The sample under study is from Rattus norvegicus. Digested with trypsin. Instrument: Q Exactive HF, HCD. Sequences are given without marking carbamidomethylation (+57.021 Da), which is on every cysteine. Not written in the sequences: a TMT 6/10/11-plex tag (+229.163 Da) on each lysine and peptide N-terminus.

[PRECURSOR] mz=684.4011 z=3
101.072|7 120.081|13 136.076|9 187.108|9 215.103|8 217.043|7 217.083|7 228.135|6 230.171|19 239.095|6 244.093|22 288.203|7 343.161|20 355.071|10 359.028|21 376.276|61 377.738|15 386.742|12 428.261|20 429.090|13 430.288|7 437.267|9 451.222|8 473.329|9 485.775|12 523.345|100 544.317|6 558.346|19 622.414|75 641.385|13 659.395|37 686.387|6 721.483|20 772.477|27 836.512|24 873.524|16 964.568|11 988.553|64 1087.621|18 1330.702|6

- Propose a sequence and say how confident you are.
  SIGATLTDVQDVVFK [0.99]

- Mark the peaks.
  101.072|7[imm Q] 120.081|13[imm F] 136.076|9[none] 187.108|9[internal DV-CO] 215.103|8[internal DV] 217.043|7[none] 217.083|7[internal TD] 228.135|6[internal VQ] 230.171|19[cleaved tag] 239.095|6[none] 244.093|22[internal QD] 288.203|7[none] 343.161|20[internal DVQ] 355.071|10[none] 359.028|21[none] 376.276|61[y1] 377.738|15[none] 386.742|12[none] 428.261|20[none] 429.090|13[none] 430.288|7[b2] 437.267|9[none] 451.222|8[none] 473.329|9[none] 485.775|12[none] 523.345|100[y2] 544.317|6[none] 558.346|19[b4] 622.414|75[y3] 641.385|13[b5-H2O] 659.395|37[b5] 686.387|6[none] 721.483|20[y4] 772.477|27[b6] 836.512|24[y5] 873.524|16[b7] 964.568|11[y6] 988.553|64[b8] 1087.621|18[b9] 1330.702|6[b11]

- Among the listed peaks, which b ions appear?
  b2, b4, b5, b6, b7, b8, b9 and b11.